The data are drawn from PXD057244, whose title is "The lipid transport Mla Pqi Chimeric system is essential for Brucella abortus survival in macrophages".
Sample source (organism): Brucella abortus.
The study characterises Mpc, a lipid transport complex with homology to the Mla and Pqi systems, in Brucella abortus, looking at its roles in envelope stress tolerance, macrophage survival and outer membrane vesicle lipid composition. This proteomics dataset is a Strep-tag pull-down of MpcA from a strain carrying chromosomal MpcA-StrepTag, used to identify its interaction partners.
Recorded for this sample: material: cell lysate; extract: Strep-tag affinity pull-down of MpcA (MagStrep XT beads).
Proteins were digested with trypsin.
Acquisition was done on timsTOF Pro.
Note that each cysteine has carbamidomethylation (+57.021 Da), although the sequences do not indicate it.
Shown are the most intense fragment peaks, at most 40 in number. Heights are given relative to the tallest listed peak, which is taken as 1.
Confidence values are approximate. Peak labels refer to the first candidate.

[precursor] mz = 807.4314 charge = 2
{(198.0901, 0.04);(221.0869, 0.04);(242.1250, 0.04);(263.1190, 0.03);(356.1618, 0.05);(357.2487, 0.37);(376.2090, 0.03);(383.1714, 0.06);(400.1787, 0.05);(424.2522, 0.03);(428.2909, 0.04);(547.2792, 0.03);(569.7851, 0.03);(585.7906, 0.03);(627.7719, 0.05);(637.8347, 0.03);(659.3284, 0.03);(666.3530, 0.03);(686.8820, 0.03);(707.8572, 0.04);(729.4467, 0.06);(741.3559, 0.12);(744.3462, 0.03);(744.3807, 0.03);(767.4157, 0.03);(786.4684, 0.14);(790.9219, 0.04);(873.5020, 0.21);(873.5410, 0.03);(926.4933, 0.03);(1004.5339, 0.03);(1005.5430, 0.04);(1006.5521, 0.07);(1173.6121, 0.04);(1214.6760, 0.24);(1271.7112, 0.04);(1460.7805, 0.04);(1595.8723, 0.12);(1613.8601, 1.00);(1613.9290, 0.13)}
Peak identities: 357.2487 (y3+), 400.1787 (b5+), 428.2909 (y4+), 686.8820 (y14++), 729.4467 (y7+), 741.3559 (b8+), 786.4684 (y8+), 873.5020 (y9+), 1004.5339 (y10+), 1005.5430 (y10+ isotope), 1214.6760 (y12+), 1271.7112 (y13+), 1613.8601 (precursor+)
Suggested sequence: GPSTGPLMSGTSLAPLK, 0.99
Chemical formula: C70H120N18O23S
Share of listed intensity explained: 67%
Bond coverage: 9 of 16
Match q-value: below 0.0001
Taxon: Brucella abortus
Order not shown by the fragments: G1-S3, P6-L7, T11-L13, P15-K17